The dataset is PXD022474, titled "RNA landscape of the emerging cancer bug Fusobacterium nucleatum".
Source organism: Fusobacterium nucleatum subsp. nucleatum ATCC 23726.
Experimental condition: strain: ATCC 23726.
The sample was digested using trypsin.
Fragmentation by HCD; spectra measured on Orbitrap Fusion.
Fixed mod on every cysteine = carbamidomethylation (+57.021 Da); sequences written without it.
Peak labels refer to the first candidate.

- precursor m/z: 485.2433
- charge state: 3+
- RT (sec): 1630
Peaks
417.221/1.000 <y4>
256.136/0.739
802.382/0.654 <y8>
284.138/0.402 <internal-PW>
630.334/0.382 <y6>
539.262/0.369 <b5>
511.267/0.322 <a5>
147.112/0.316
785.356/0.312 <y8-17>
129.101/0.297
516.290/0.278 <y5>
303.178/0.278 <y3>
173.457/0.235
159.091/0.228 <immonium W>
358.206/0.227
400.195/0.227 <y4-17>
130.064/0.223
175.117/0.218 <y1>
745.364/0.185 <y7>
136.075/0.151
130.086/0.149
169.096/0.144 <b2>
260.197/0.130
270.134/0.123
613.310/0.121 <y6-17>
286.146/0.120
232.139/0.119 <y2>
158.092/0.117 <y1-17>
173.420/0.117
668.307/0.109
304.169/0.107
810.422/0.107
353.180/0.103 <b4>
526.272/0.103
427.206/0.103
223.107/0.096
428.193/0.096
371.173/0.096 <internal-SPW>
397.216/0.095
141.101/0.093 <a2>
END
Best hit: PASPWLGDNVNAGR
Confidence in the match: 0.99
Could also be: -
Elemental formula: C63H96N20O20
Error: -2.0 ppm
Intensity explained: 61%
From protein: Major outer membrane protein (HMPREF0397_1003, D5RCR8)
Position in protein: 80-93
Species: Fusobacterium nucleatum
Order not fixed by the main ion series: P1-A2, S3-P4